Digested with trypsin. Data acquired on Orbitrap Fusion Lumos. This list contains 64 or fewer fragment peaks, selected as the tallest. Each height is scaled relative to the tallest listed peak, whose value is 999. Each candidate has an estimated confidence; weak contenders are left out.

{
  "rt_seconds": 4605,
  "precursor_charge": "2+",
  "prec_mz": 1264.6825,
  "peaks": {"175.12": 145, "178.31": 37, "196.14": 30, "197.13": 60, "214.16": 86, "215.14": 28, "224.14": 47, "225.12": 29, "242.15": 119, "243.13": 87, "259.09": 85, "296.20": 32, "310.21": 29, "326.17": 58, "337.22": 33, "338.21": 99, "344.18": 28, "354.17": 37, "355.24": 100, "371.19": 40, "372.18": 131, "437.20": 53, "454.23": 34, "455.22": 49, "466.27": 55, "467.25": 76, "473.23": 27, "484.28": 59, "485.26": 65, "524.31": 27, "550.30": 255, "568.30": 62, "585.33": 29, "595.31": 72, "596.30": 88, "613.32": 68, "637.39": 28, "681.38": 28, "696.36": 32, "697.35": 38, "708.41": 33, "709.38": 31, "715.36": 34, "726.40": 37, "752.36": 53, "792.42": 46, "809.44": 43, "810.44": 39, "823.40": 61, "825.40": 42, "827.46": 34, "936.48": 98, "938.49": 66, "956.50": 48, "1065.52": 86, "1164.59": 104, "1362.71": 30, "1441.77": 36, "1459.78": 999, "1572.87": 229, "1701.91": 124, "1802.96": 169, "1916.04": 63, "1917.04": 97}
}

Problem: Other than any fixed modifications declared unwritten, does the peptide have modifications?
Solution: No modification to report.

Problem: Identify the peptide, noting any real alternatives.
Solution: QLLEELTELPVVVELASDFLDR [99%]

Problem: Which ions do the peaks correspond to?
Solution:
175.12: y1
197.13: internal-PV
214.16: a2
215.14: internal-LT
224.14: b2-H2O
225.12: b2-NH3
242.15: b2
243.13: internal-LE
259.09: internal-EE
296.20: internal-PVV
310.21: internal-LPV
326.17: internal-ELT-H2O
337.22: b3-H2O
338.21: b3-NH3
344.18: internal-ELT
354.17: internal-LEE-H2O
355.24: b3
372.18: internal-LEE
466.27: b4-H2O
467.25: b4-NH3
473.23: internal-EELT
484.28: b4
485.26: internal-LLEE
524.31: internal-PVVVE
550.30: y4
585.33: a5
595.31: b5-H2O
596.30: b5-NH3
613.32: b5
637.39: internal-PVVVEL
709.38: b6-NH3
726.40: b6
752.36: y6
809.44: b7-H2O
823.40: y7
827.46: b7
936.48: y8
938.49: b8-H2O
956.50: b8
1065.52: y9
1164.59: y10
1441.77: y13-H2O
1459.78: y13
1572.87: y14
1701.91: y15
1802.96: y16
1916.04: y17
1917.04: y17 M+1

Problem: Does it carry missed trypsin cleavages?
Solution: None were missed.

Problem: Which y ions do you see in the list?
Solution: y1, y4, y6, y7, y8, y9, y10, y13, y14, y15, y16 and y17.

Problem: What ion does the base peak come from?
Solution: m/z 1459.78, ion y13, the last 13 residues (PVVVELASDFLDR), charge 1+.